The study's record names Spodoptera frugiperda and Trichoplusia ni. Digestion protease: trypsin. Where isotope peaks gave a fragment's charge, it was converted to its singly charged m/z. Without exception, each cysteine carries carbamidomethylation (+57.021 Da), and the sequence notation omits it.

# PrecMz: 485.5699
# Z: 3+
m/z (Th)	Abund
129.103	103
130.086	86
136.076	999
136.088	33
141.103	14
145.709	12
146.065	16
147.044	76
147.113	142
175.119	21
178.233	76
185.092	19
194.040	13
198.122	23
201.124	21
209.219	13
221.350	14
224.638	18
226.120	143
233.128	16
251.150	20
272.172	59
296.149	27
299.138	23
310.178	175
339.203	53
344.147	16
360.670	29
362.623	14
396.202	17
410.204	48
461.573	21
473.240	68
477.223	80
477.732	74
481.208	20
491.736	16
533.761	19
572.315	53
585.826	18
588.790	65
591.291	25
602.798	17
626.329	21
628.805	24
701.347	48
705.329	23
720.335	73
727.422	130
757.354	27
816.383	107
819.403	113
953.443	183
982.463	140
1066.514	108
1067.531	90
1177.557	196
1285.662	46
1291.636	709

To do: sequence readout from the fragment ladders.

Neutral precursor mass: 1453.688 Da, from m/z 485.5699 at charge 3+.

y ladder, read from the C-terminal end, beginning with water plus a proton (19.018):
y1 147.113: +128.095 = K
y2 310.178: +163.065 = Y
y3 473.240: +163.062 = Y
y4 572.315: +99.075 = V
y5 701.347: +129.032 = E
y6 816.383: +115.036 = D
y7 953.443: +137.060 = H
y8 1066.514: +113.071 = L/I
y10 1291.636: +225.122 = a gap (could be P + Q, in either order)
Last y ion to MH+: 163.06 = Y

What the steps support is Y(225.122 Da)LHDEVYYK; they leave the rest open. Read L as L or I.

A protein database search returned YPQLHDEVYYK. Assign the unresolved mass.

225.122 = PQ (calculated 225.111)
Whole peptide: calculated 1453.688 Da, measured 1453.688.

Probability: 0.99
Explained peaks:
147.113	y1 +K
310.178	y2 +Y
473.240	y3 +Y
572.315	y4 +V
701.347	y5 +E
816.383	y6 +D
953.443	y7 +H
477.223	y7(2+)
1066.514	y8 +L
533.761	y8(2+)
1291.636	y10 +PQ
982.463	b8
491.736	b8(2+)
129.103	y1-18
130.086	y1-17
1177.557	y9-17
588.790	y9-18(2+)
233.128	a2
226.120	internal PQ
251.150	internal LH
339.203	internal PQL
344.147	internal DEV
481.208	internal HDEV
591.291	internal PQLHD
720.335	internal PQLHDE
136.076	immonium Y